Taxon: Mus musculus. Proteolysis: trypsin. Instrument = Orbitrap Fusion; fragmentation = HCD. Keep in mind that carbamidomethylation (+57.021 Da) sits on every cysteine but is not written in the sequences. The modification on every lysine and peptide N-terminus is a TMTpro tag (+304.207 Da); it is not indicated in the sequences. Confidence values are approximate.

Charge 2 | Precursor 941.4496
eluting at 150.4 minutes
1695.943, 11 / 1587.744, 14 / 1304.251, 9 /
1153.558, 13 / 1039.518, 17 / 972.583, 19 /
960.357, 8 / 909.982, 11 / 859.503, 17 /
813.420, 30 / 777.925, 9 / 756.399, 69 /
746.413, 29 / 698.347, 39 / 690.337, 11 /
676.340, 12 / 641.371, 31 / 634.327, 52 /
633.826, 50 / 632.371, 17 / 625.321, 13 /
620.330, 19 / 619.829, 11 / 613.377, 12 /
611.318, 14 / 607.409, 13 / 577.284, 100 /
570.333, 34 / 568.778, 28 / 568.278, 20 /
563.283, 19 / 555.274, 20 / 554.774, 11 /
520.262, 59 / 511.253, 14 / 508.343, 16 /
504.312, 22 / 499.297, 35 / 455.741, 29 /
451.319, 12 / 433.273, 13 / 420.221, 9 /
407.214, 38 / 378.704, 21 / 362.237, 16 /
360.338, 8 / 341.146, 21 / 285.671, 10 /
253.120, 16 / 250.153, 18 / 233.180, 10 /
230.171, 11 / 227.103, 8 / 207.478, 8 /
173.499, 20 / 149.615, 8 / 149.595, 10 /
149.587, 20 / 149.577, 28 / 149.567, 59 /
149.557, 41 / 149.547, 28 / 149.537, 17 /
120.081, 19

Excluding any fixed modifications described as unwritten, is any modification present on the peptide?
Negative.

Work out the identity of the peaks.
y(2) +SF (253.12), b(1) +G (362.24), b(2) +H (499.30), b(3) +A (570.33), b(4) +A (641.37), b(5) +D (756.40), b(6) +G (813.42), b(7) 2+ +P (455.74), b(8) +E (1039.52), b(8) 2+ (520.26), b(9) +N (1153.56), b(9) 2+ (577.28), b(10) 2+ +L (633.83), b(11) 2+ +E (698.35), b(8)-H2O 2+ (511.25), b(9)-H2O 2+ (568.28), a(4) (613.38), int. PE (227.10), int. PEN (341.15), imm F (120.08), b(9)-H2O 2+ isotope (568.78), b(10) 2+ isotope (634.33)

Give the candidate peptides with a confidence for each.
1. GHAADGPENLEFSSF | confident

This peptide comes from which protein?
RNA-binding protein NOB1 (Nob1, Q8BW10), residues 144 to 158.

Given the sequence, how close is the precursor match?
The theoretical m/z is 941.4505, which gives an error of -1.0 ppm.